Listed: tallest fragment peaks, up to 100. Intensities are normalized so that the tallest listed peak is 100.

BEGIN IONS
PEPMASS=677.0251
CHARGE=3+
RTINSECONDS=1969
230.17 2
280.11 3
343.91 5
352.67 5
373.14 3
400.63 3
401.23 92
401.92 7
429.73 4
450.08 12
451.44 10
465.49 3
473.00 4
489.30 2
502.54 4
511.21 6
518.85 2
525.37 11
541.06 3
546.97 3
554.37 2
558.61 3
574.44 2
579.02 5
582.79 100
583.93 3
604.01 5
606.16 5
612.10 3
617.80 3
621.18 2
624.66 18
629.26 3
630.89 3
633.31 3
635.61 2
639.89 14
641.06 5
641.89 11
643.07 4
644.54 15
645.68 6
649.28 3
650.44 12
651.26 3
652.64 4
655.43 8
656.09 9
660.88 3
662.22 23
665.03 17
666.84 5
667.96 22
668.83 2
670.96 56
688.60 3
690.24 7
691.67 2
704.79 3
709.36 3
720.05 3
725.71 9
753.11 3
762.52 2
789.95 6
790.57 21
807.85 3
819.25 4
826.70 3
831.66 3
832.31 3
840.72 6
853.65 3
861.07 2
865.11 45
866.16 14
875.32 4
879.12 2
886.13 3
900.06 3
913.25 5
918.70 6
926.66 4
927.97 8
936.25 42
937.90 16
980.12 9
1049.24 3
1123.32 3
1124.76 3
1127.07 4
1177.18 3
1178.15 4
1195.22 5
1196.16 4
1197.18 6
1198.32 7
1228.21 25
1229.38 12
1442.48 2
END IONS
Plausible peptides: {"[TMT6plex]-K[TMT6plex]VDTFDGGTAETSSR": "almost certain"}
Molecular formula: C80[13C]8H143N21[15N]2O31
Error: +0.3 ppm
Cleavages seen: 10 of 14
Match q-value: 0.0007
Organism: Mus musculus
Precursor neutral mass: 2028.053 Da
Order not shown by the fragments: V2-D3, S13-R15
Annotation: b6++ (582.79), b3++ (401.23), p-H2O+++ (670.96), y9+ (865.11), y12+ (1228.21), b11++ (790.57), b8++ (639.89), y9+ M+1 (866.16), y4+ (450.08), y12+ M+1 (1229.38), b5++ (525.37), b4++ (451.44), b10++ (725.71), y10+ (980.12), b9++ (690.24), b12++ (840.72), y5+ (579.02), y14+ (1442.48)

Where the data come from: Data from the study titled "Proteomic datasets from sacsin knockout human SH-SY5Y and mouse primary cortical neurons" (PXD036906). This sample is of Mus musculus origin. The peptides result from digestion with trypsin. Fragmentation method: CID. MS2 resolution: low (0.5 m/z tolerance).